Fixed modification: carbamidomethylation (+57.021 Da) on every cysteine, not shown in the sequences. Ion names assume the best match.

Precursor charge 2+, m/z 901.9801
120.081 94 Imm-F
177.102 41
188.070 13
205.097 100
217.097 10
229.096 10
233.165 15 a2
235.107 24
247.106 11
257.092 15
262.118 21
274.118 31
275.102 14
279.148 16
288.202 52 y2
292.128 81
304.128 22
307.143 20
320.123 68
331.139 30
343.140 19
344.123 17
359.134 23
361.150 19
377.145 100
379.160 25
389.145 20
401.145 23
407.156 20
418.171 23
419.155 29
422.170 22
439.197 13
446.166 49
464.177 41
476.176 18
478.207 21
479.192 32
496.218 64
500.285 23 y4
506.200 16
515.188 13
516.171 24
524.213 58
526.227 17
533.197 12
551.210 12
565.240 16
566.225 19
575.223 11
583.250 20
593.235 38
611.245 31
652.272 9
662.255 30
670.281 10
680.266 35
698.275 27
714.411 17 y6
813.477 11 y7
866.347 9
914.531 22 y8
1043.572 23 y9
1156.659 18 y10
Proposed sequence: FLEQELETVTIPDLR
Match probability: 99%
Modified residues: none
Calculated monoisotopic mass: 1801.9462 Da
Mass error: -0.3 ppm
Share of listed intensity explained: 15%
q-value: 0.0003
Neutral mass: 1801.946 Da
Order not shown by the fragments: F1-E5, T10-I11, P12-D13, L14-R15

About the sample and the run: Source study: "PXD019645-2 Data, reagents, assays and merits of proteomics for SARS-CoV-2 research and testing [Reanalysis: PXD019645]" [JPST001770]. Proteins were proteolysed with trypsin. Analysis was carried out on Orbitrap Fusion Lumos.